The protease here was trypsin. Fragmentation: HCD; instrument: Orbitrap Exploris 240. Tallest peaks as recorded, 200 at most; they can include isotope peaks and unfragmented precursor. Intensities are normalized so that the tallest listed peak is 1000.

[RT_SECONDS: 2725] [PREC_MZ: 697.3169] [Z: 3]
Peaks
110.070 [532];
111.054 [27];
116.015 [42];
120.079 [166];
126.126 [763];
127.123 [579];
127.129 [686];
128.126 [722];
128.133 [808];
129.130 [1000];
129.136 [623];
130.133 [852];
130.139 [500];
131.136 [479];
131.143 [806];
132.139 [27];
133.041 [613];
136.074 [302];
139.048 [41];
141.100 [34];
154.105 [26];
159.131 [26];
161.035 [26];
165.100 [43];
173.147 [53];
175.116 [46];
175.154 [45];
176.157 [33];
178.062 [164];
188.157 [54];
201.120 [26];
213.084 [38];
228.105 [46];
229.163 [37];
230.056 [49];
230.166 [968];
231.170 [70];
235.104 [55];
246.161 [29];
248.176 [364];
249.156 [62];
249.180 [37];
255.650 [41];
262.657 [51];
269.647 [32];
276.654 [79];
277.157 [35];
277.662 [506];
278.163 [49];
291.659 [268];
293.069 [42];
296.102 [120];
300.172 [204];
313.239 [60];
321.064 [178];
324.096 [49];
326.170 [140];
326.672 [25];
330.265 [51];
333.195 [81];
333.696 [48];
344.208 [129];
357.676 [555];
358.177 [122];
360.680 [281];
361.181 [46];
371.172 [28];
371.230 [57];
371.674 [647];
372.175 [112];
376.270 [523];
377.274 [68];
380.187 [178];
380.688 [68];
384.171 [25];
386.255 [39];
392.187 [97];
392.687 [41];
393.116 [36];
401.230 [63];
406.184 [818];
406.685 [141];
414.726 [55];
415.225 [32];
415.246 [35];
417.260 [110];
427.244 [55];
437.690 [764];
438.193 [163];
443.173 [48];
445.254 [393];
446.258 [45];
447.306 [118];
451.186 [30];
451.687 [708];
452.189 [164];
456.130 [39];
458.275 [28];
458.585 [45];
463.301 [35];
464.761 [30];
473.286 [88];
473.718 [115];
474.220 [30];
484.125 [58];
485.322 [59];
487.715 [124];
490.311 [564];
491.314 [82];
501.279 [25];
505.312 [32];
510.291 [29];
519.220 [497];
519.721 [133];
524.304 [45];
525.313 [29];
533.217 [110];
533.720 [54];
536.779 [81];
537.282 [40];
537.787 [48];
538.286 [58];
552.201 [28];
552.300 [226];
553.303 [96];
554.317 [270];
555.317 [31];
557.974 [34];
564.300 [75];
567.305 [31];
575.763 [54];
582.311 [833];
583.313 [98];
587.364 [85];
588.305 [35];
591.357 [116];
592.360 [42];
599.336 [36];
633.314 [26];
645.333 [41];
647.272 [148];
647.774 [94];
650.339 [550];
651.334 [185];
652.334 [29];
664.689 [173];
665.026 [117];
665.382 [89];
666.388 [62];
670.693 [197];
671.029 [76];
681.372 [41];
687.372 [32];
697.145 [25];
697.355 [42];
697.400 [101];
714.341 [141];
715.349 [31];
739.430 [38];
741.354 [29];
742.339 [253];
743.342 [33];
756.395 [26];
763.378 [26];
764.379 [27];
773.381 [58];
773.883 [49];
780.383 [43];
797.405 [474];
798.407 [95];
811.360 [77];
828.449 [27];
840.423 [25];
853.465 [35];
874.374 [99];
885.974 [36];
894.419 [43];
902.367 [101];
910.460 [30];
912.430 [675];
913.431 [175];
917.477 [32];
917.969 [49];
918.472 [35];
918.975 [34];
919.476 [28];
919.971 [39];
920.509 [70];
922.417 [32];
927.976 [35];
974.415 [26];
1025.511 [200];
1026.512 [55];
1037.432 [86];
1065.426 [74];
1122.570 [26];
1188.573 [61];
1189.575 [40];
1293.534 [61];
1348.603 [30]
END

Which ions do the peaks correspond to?
ion	m/z
H immonium	110.070
F immonium	120.079
tag reporter	126.126
tag reporter	127.123
tag reporter	127.129
tag reporter	128.126
tag reporter	128.133
tag reporter	129.130
tag reporter	129.136
tag reporter	130.133
tag reporter	130.139
tag reporter	131.136
tag reporter	131.143
tag reporter M+1	132.139
C(cam) immonium	133.041
Y immonium	136.074
intact tag	230.166
intact tag M+1	231.170
b3^2	291.659
internal C(cam)C(cam)-CO	293.069
internal C(cam)Y-CO	296.102
internal C(cam)C(cam)	321.064
internal C(cam)Y	324.096
b1	344.208
b4^2	371.674
b4^2 M+1	372.175
y1	376.270
y1 M+1	377.274
a2	417.260
b2-H2O	427.244
b5-NH3^2	443.173
b2	445.254
b2 M+1	446.258
b5^2	451.687
b5^2 M+1	452.189
y2-NH3	473.286
internal C(cam)C(cam)Y	484.125
y2	490.311
y2 M+1	491.314
b6^2	533.217
b6^2 M+1	533.720
internal C(cam)YID	552.201
a3	554.317
a3 M+1	555.317
b3-H2O	564.300
b3	582.311
b3 M+1	583.313
y3-NH3	633.314
b8^2	647.272
b8^2 M+1	647.774
y3	650.339
a4	714.341
a4 M+1	715.349
b4	742.339
b4 M+1	743.342
y4-NH3	780.383
y4	797.405
y4 M+1	798.407
a5	874.374
y5-H2O	894.419
b5	902.367
y5	912.430
y5 M+1	913.431
y6	1025.511
y6 M+1	1026.512
a6	1037.432
b6	1065.426
y7	1188.573
y7 M+1	1189.575
b8	1293.534
y8	1348.603

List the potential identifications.
(tmt)-NTHC(cam)C(cam)YIDFC(cam)NK(tmt)
Match probability: 99%
Likely co-fragmented peptide: (tmt)-QGHIYMEM(ox)NFTNK(tmt) (3+), giving b2 415.246, b3 552.300, y3 591.357, b4 665.382, b5 828.449